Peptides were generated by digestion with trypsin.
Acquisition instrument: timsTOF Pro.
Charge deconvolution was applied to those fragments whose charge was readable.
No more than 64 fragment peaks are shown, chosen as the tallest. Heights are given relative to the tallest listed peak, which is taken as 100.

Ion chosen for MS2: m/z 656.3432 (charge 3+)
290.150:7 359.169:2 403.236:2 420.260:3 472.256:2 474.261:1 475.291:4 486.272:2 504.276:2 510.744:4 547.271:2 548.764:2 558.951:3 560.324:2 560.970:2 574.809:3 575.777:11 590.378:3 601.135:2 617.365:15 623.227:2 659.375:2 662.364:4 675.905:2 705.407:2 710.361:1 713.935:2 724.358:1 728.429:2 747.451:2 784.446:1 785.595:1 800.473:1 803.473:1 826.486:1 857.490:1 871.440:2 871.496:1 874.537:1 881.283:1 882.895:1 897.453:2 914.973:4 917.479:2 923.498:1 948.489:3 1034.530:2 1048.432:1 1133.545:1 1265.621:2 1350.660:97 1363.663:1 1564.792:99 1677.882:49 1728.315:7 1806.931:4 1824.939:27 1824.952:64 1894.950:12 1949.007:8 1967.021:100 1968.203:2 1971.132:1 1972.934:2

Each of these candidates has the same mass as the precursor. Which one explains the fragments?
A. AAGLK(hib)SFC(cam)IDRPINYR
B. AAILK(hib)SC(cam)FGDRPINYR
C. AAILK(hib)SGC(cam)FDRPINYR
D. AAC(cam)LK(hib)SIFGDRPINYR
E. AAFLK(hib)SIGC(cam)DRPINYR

Pick E, AAFLK(hib)SIGC(cam)DRPINYR. The number of matched b and y ions is 4 for A, 4 for B, 4 for C, 4 for D and 12 for E.

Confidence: very likely, 90%
Peak labels: 290.150 (b3); 403.236 (b4); 475.291 (internal-FLK(hib)); 547.271 (y8++); 575.777 (y9++); 617.365 (b5); 662.364 (y5); 857.490 (b8-NH3); 948.489 (y15++); 1034.530 (b9); 1350.660 (y11); 1564.792 (y12); 1677.882 (y13); 1806.931 (y14-H2O); 1824.939 (y14); 1967.021 (p)